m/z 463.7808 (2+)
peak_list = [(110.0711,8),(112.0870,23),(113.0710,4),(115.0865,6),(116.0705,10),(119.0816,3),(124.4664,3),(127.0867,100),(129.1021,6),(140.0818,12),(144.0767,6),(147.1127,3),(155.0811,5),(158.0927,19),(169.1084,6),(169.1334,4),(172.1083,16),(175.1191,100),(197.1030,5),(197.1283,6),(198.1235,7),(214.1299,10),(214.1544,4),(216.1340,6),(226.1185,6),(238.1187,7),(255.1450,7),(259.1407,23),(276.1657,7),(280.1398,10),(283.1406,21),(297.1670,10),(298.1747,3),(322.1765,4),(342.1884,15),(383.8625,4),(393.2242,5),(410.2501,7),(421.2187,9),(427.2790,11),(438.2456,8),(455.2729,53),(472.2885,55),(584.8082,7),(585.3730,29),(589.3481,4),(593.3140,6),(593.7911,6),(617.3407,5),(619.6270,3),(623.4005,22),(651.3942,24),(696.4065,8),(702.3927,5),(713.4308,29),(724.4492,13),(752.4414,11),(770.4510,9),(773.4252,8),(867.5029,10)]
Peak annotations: 112.0870 is imm. R-NH3 | 158.0927 is y1-NH3 | 169.1334 is internal-PV-CO | 175.1191 is y1 | 197.1283 is internal-PV | 214.1299 is b1 | 259.1407 is y2-NH3 | 276.1657 is y2 | 298.1747 is internal-PVT | 342.1884 is b2 | 427.2790 is a3 | 438.2456 is b3-NH3 | 455.2729 is b3 | 472.2885 is y4 | 585.3730 is y5 | 623.4005 is a5 | 651.3942 is b5 | 696.4065 is y6-NH3 | 713.4308 is y6 | 724.4492 is a6 | 752.4414 is b6
Leading candidate: [+57.0215]-RQLPVTR, probability 90%
PTMs: carbamidomethylation on the N-terminus | Theoretical neutral mass: 925.5457 Da | Explained intensity: 57% | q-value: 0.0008 | Neutral mass: 925.547 Da | Residues the ladder does not order: P4-V5

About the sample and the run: The sample analysed here came from Homo sapiens. The sample: strain: Ishikawa; material: cells; treatment: anti-HA immunoprecipitation. Proteolysis was carried out with trypsin. Mass spectrometer: LTQ Orbitrap Elite. Fragmentation method: HCD.